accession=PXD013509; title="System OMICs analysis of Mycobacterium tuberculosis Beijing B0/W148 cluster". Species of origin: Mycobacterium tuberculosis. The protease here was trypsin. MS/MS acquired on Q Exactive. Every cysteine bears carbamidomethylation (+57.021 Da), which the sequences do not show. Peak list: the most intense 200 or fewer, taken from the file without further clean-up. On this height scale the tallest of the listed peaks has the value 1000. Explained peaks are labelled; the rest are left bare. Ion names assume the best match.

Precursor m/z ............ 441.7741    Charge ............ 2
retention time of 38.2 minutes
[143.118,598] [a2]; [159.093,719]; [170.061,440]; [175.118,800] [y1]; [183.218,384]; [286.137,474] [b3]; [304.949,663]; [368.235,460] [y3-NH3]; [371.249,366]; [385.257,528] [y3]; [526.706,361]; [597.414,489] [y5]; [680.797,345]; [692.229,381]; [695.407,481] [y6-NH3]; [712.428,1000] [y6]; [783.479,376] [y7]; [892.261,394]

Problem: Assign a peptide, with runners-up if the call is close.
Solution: VADLVPIR
Probability correct: 0.99